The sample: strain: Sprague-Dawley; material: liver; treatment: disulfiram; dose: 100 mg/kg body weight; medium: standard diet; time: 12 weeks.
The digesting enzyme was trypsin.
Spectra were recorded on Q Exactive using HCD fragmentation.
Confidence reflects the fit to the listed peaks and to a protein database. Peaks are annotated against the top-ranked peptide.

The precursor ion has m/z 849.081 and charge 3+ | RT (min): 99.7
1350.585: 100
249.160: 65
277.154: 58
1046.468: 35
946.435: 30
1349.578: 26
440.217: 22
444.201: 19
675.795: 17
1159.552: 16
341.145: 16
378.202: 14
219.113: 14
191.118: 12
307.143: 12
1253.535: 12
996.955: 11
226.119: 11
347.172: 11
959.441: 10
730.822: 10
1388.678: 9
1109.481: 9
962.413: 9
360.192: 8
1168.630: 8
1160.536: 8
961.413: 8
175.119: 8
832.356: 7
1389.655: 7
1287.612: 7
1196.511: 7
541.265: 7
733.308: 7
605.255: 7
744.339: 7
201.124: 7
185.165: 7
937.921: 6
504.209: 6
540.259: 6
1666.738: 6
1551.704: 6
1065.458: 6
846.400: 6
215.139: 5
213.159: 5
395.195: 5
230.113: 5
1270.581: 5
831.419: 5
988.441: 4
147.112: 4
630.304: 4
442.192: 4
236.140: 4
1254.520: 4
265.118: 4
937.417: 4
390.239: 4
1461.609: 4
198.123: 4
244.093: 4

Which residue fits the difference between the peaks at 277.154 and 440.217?
Gap: 163.063 | Match: tyrosine (Y) | Residue mass: 163.063

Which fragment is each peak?
147.112,y(1)
307.143,y(2)
444.201,y(3)
630.304,y(5)
744.339,y(6)
959.441,y(8)
1046.468,y(9)
1159.552,y(10)
1287.612,y(11)
1551.704,y(13)
1666.738,y(14)
946.435,y(16) 2+
996.955,y(17) 2+
277.154,b(2)
440.217,b(3)
1270.581,y(11)-NH3
937.417,y(16)-H2O 2+
937.921,y(16)-NH3 2+
988.441,y(17)-NH3 2+
249.160,a(2)
198.123,int PQ-CO
201.124,int IS
215.139,int LT
226.119,int PQ
230.113,int TQ
244.093,int QD
265.118,int YT
341.145,int PQD
360.192,int YLT-H2O
378.202,int YLT
390.239,int LYL
442.192,int TPQD
504.209,int PQDY
605.255,int PQDYT

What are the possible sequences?
1) YLYLTPQDYTQISSQNSVHC[Carbamidomethyl]K - 0.90